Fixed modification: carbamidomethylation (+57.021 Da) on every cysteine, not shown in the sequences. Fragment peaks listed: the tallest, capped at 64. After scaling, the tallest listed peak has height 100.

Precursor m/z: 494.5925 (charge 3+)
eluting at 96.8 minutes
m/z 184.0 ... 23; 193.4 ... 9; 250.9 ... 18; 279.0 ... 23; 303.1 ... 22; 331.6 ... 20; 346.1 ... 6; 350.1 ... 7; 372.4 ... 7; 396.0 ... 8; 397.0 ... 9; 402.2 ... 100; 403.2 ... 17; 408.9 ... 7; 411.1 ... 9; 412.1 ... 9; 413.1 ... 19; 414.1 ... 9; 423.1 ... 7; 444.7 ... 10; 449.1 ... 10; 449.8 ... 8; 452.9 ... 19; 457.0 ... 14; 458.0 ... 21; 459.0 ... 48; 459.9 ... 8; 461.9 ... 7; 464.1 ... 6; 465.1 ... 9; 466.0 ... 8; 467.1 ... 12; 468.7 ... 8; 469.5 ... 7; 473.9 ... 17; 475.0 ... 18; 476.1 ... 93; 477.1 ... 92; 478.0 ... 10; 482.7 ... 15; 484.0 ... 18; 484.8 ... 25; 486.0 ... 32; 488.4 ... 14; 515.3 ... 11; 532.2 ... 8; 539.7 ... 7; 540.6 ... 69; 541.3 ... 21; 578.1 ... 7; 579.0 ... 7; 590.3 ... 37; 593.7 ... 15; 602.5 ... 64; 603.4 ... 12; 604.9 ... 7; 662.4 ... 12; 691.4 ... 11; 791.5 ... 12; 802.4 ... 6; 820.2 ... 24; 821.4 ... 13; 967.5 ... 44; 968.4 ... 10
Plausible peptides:
* DYADILEFLVQR (confidence 99%)
Modified residues: none; Theoretical neutral mass: 1480.7562 Da; Backbone bonds with an ion: 9 of 11; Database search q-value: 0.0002; Order not fixed by the main ion series: D1-Y2, Q11-R12
Ion assignments: y3 = 402.2, b9²⁺ = 540.6, y10²⁺ = 602.5, b8 = 967.5, b10²⁺ = 590.3, b7 = 820.2, b2 = 279.0, y2 = 303.1, y7²⁺ = 452.9, y3+i = 403.2, b7+i = 821.4, y5 = 662.4, y6 = 791.5, b6 = 691.4, y4 = 515.3, b8+i = 968.4, b4 = 465.1, b7²⁺ = 411.1, b5 = 578.1, b3 = 350.1, b7-H2O = 802.4, b6²⁺ = 346.1

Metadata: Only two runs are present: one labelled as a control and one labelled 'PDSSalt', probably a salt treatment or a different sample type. The proteins had been digested by trypsin. Spectra were acquired by CID fragmentation. Fragment tolerance: 0.5 m/z.